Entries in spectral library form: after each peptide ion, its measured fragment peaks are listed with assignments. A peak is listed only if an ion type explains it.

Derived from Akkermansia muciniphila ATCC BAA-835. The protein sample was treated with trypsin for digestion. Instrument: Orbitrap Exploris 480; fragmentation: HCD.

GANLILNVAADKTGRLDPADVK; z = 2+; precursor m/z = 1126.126
BEGIN PEAKS
pico 129.103 intens. 0.037 y1-H2O
pico 243.109 intens. 0.135 b3
pico 246.181 intens. 0.096 y2
pico 284.125 intens. 0.043 int DPA
pico 328.198 intens. 0.128 a4
pico 356.192 intens. 0.350 b4
pico 383.190 intens. 0.060 int PADV
pico 441.282 intens. 0.082 a5
pico 452.253 intens. 0.092 b5-NH3
pico 469.276 intens. 0.224 b5
pico 529.298 intens. 1.000 y5
pico 565.334 intens. 0.049 b6-NH3
pico 582.362 intens. 0.081 b6
pico 644.321 intens. 0.046 y6
pico 679.378 intens. 0.046 b7-NH3
pico 696.401 intens. 0.042 b7
pico 778.448 intens. 0.096 b8-NH3
pico 795.473 intens. 0.129 b8
pico 835.444 intens. 0.076 y16 2+
pico 849.484 intens. 0.035 b9-NH3
pico 861.981 intens. 0.156 b17 2+
pico 866.509 intens. 0.048 b9
pico 891.991 intens. 0.115 y17 2+
pico 948.531 intens. 0.083 y18 2+
pico 970.533 intens. 0.060 y9
pico 995.027 intens. 0.057 b20-NH3 2+
pico 1003.538 intens. 0.790 b20 2+
pico 1005.079 intens. 0.037 y19 2+
pico 1052.565 intens. 0.036 b11
pico 1053.078 intens. 0.110 b21 2+
pico 1053.567 intens. 0.126 y10-H2O
pico 1062.084 intens. 0.163 y20 2+
pico 1071.576 intens. 0.073 y10
pico 1117.124 intens. 0.290 precursor-H2O 2+
pico 1117.614 intens. 0.443 precursor-NH3 2+
pico 1199.675 intens. 0.199 y11
pico 1314.714 intens. 0.088 y12
pico 1385.740 intens. 0.152 y13
pico 1456.776 intens. 0.290 y14
pico 1555.846 intens. 0.083 y15
pico 1669.888 intens. 0.148 y16
pico 1722.954 intens. 0.430 b17
pico 1782.970 intens. 0.128 y17
END PEAKS
Match probability: 99%

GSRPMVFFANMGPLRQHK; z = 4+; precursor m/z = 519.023
BEGIN PEAKS
pico 110.071 intens. 0.060 H immonium
pico 120.081 intens. 1.000 F immonium
pico 129.102 intens. 0.107 y1-H2O
pico 147.113 intens. 0.059 y1
pico 186.087 intens. 0.049 int AN
pico 191.118 intens. 0.044 int FA-CO
pico 219.113 intens. 0.039 int FA
pico 267.149 intens. 0.108 int FF-CO
pico 295.145 intens. 0.041 int FF
pico 301.164 intens. 0.079 b3
pico 314.664 intens. 0.030 b6 2+
pico 333.156 intens. 0.058 int FAN
pico 388.199 intens. 0.051 b7 2+
pico 418.249 intens. 0.090 y7 2+
pico 483.768 intens. 0.090 y8 2+
pico 501.260 intens. 0.068 a5
pico 529.255 intens. 0.307 b5
pico 532.278 intens. 0.062 y9-NH3 2+
pico 540.789 intens. 0.205 y9 2+
pico 567.800 intens. 0.063 y10-NH3 2+
pico 576.309 intens. 0.444 y10 2+
pico 600.329 intens. 0.220 a6
pico 628.323 intens. 0.471 b6
pico 641.334 intens. 0.075 y11-NH3 2+
pico 649.843 intens. 0.336 y11 2+
pico 714.868 intens. 0.037 y12-NH3 2+
pico 723.377 intens. 0.136 y12 2+
pico 747.396 intens. 0.089 a7
pico 775.392 intens. 0.279 b7
pico 778.472 intens. 0.089 y6
pico 818.464 intens. 0.028 y7-NH3
pico 835.488 intens. 0.185 y7
pico 922.460 intens. 0.037 b8
pico 966.526 intens. 0.054 y8
pico 1080.576 intens. 0.031 y9
END PEAKS
Match probability: 99%

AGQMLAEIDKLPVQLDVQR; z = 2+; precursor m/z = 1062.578
BEGIN PEAKS
pico 101.071 intens. 0.062 a2
pico 175.119 intens. 0.075 y1
pico 257.125 intens. 0.204 b3
pico 316.171 intens. 0.032 int MLA
pico 325.189 intens. 0.036 int PVQ
pico 360.170 intens. 0.040 a4
pico 388.165 intens. 0.136 b4
pico 402.246 intens. 0.215 y3
pico 473.256 intens. 0.071 a5
pico 484.220 intens. 0.057 b5-NH3
pico 501.247 intens. 0.133 b5
pico 517.275 intens. 0.076 y4
pico 555.260 intens. 0.045 b6-NH3
pico 572.284 intens. 0.108 b6
pico 673.330 intens. 0.039 a7
pico 701.328 intens. 0.213 b7
pico 758.417 intens. 0.079 y6
pico 812.449 intens. 0.049 y14 2+
pico 814.415 intens. 0.095 b8
pico 869.002 intens. 0.040 y15 2+
pico 869.497 intens. 0.061 y15 2+ isotope
pico 929.443 intens. 0.082 b9
pico 934.523 intens. 0.047 y16 2+
pico 935.020 intens. 0.072 y16 2+ isotope
pico 954.537 intens. 1.000 y8
pico 1053.575 intens. 0.066 precursor-H2O 2+
pico 1054.068 intens. 0.164 precursor-NH3 2+
pico 1057.534 intens. 0.081 b10
pico 1067.620 intens. 0.317 y9
pico 1152.610 intens. 0.079 b11-H2O
pico 1170.618 intens. 0.340 b11
pico 1195.715 intens. 0.247 y10
pico 1310.739 intens. 0.313 y11
pico 1423.827 intens. 0.188 y12
pico 1552.862 intens. 0.141 y13
pico 1623.906 intens. 0.149 y14
END PEAKS
Match probability: 99%